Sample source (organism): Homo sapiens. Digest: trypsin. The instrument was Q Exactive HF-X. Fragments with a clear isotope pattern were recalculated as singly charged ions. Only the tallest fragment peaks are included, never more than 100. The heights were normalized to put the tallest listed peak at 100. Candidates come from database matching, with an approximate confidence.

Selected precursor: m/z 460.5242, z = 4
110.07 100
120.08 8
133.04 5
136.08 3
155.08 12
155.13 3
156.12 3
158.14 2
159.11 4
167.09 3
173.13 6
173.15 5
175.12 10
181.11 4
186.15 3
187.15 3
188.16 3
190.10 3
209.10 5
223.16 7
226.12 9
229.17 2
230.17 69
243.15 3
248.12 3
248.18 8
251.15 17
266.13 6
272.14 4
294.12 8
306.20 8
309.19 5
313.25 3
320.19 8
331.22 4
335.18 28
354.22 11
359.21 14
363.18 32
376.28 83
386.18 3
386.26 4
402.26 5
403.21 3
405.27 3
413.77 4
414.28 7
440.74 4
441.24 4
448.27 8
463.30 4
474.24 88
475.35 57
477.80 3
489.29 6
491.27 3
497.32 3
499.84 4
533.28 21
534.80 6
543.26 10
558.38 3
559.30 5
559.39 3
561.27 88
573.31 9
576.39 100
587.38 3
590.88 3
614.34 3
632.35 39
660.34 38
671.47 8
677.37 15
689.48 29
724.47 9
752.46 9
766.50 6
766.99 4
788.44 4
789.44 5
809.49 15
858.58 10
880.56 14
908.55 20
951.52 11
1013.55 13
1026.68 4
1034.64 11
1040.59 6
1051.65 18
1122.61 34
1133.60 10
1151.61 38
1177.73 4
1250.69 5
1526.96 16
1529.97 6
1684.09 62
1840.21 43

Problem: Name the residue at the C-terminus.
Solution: Lysine, written K.

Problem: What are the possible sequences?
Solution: EDSVK[TMT6plex]PGAHLTVK[TMT6plex]
Confidence: 99%

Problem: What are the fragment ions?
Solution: 110.07 Imm-H, 226.12 internal-PGA, 230.17 whole tag, 266.13 internal-GAH, 363.18 internal-PGAH, 376.28 y(1), 413.77 y(5)++, 475.35 y(2), 477.80 y(7)++, 558.38 y(3)-H2O, 576.39 y(3), 632.35 b(10)++, 671.47 y(4)-H2O, 689.48 y(4), 788.44 b(5), 1013.55 b(8), 1051.65 y(8)

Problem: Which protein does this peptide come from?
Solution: Heterogeneous nuclear ribonucleoprotein A3 (HNRNPA3, P51991), residues 114 to 126.

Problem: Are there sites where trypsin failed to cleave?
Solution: There are none.

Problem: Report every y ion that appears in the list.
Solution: y1, y2, y3, y4, y5, y7 and y8.

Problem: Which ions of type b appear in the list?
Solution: b5, b8 and b10.